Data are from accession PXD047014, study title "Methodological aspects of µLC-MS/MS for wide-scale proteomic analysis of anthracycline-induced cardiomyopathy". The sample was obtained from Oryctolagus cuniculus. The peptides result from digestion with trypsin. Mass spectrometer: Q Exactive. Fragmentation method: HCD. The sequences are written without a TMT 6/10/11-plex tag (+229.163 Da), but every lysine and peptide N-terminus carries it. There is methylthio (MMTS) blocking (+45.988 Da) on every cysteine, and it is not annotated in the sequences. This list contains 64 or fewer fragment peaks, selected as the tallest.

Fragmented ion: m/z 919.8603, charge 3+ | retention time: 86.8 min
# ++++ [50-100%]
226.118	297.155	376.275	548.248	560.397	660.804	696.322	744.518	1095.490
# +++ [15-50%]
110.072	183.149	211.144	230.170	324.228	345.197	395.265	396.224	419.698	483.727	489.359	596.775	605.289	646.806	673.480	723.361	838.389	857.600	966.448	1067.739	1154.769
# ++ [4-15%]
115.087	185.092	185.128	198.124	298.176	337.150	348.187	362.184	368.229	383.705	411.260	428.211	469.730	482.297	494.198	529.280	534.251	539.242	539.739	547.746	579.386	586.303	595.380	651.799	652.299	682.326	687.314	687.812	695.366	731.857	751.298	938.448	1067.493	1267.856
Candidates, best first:
#1 DPSGHDQEPQAVLSPLIAIALK (99%)
Modified residues: only the fixed ones | Monoisotopic mass: 2756.5478 Da | Backbone bonds with an ion: 19 of 21 | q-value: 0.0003 | Source protein: Phosphoglucomutase 5 (PGM5, G1T6S2) | Location: 529-550 | Neutral mass: 2756.559 Da | Residues whose order the peaks leave open: P2-S3, P15-L16
Assignments: 110.072: immonium H, 183.149: internal-PL-CO, 185.092: internal-PS, 185.128: internal-IA, 198.124: internal-PQ-CO, 211.144: internal-PL, 226.118: internal-PQ, 230.170: cleaved tag, 297.155: internal-PQA, 298.176: internal-LSP, 324.228: internal-PLI, 345.197: b_1, 362.184: b_5²⁺, 376.275: y_1, 395.265: internal-PLIA, 396.224: internal-PQAV, 411.260: internal-LSPL, 419.698: b_6²⁺, 483.727: b_7²⁺, 489.359: y_2, 494.198: internal-PSGHD, 529.280: b_3, 539.242: b_8-H2O²⁺, 539.739: b_8-NH3²⁺, 548.248: b_8²⁺, 560.397: y_3, 579.386: internal-PLIAIA, 586.303: b_4, 596.775: b_9²⁺, 651.799: b_10-H2O²⁺, 652.299: b_10-H2O²⁺ isotope, 660.804: b_10²⁺, 673.480: y_4, 687.314: b_11-H2O²⁺, 687.812: b_11-NH3²⁺, 695.366: a_5, 696.322: b_11²⁺, 723.361: b_5, 744.518: y_5, 838.389: b_6, 857.600: y_6, 938.448: a_7, 966.448: b_7, 1067.493: a_8, 1067.739: y_8, 1095.490: b_8, 1154.769: y_9, 1267.856: y_10